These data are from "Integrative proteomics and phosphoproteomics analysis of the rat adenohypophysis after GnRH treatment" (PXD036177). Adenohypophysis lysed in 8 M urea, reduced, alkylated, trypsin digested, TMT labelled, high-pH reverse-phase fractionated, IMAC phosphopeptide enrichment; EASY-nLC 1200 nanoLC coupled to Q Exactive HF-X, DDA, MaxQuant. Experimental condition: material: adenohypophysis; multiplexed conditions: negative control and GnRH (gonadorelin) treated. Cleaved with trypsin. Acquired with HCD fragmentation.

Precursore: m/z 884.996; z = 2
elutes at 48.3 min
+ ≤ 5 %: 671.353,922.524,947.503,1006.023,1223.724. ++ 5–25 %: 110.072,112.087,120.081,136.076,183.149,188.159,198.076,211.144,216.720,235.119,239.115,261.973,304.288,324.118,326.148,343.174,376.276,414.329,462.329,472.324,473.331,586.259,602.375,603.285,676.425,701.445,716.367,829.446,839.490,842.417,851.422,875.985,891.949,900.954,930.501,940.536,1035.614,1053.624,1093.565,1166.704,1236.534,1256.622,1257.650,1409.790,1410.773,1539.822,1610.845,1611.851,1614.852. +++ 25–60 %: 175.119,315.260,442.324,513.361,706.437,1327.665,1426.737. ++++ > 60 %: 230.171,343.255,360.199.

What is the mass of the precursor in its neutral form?
That works out to 1767.977 Da: (m/z − 1.00728) × 2.

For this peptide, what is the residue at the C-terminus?
Arginine, i.e. R.

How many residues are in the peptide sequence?
It has 14 residues.

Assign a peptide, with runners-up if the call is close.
{"(tmt)-LVAYYTLIGAN(deam)GQR": 0.99}

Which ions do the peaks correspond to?
360.199 y3 | 230.171 intact tag | 343.255 b1 | 442.324 b2 | 175.119 y1 | 513.361 b3 | 315.260 a1 | 1327.665 y12 | 1426.737 y13 | 676.425 b4 | 940.536 b6 | 1093.565 y10 | 136.076 Imm-Y | 1256.622 y11 | 603.285 y6 | 839.490 b5 | 930.501 y9 | 1409.790 b11 | 1053.624 b7 | 1166.704 b8 | 1035.614 b7-18 | 414.329 a2 | 716.367 y7 | 875.985 p-18^2 | 829.446 y8 | 586.259 y6-17 | 112.087 Imm-R-17 | 343.174 y3-17 | 922.524 b6-18 | 1223.724 b9